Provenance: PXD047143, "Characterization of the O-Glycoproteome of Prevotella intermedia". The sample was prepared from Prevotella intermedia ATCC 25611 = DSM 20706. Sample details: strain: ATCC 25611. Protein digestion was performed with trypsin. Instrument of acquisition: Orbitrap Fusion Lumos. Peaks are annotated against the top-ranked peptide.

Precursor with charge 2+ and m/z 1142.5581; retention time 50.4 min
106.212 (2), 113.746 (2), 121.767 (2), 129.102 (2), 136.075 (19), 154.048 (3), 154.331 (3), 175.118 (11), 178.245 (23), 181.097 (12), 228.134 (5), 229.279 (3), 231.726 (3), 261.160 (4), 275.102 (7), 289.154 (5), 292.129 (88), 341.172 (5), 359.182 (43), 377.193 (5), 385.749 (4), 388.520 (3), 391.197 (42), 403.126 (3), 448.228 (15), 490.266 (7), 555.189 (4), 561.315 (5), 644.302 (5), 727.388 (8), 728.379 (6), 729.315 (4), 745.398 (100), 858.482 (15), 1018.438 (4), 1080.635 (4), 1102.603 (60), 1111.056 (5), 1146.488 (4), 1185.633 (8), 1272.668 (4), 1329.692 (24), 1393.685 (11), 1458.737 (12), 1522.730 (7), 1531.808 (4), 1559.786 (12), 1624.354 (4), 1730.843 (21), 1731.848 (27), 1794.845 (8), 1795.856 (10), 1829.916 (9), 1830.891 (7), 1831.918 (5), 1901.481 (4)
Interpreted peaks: 175.118 is y1+ +R, 377.193 is y2+ +W[+15.9949], 448.228 is y3+ +A, 561.315 is y4+ +L, 745.398 is y6+ +PS, 858.482 is y7+ +L, 1102.603 is y9+ +PF, 1393.685 is y12+ +GSM[+15.9949], 1522.730 is y13+ +E, 1794.845 is y16+ +GNT, 292.129 is b2+ +YQ, 391.197 is b3+ +V, 490.266 is b4+ +V, 359.182 is y2-H2O+, 727.388 is y6-H2O+, 1185.633 is y10-CH4SO+, 1272.668 is y11-CH4SO+, 1329.692 is y12-CH4SO+, 1458.737 is y13-CH4SO+, 1559.786 is y14-CH4SO+, 1730.843 is y16-CH4SO+, 1829.916 is y17-CH4SO+, 275.102 is b2-NH3+, 644.302 is b6-NH3+, 1018.438 is b10-NH3+, 228.134 is internal QV, 261.160 is internal FL, 136.075 is imm(Y), 1731.848 is y16-CH4SO+ iso1, 1795.856 is y16+ iso1
Shortlist:
  YQVVGNTEGSM[+15.9949]PFLPSLAW[+15.9949]R	high, 90%
PTMs: oxidation on M11 and oxidation on W19
Formula: C103H154N26O31S
Theoretical neutral mass: 2283.0994 Da
Backbone bonds with an ion: 12 of 19
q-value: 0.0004